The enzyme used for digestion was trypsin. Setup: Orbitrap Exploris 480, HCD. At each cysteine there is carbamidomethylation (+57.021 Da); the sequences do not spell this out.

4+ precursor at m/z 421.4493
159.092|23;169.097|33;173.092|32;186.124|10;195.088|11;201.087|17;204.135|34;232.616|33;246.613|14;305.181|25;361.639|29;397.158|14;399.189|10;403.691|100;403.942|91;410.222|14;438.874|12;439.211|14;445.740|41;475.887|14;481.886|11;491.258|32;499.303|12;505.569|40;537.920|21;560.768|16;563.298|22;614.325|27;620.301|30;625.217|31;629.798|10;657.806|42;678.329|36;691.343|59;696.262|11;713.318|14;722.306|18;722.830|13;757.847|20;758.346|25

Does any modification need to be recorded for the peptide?
None.

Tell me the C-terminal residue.
Lysine (K).

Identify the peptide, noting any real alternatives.
APAEGHDDAKAEWTGK
Chance of being right: 99%

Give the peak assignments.
403.691 (y15++++); 403.942 (y15++++ 13C); 691.343 (y6+); 657.806 (y12++); 445.740 (y8++); 505.569 (y14+++); 204.135 (y2+); 169.097 (b2+); 491.258 (y4+); 173.092 (internal AE-CO); 620.301 (y5+); 305.181 (y3+); 758.346 (y14++ 13C); 159.092 (immonium W); 537.920 (y15+++); 757.847 (y14++); 201.087 (internal AE); 560.768 (y10++); 410.222 (y7++); 439.211 (y12+++ 13C); 397.158 (b8++); 713.318 (y13-H2O++); 438.874 (y12+++); 195.088 (internal GH); 481.886 (y13+++); 186.124 (y2-H2O+)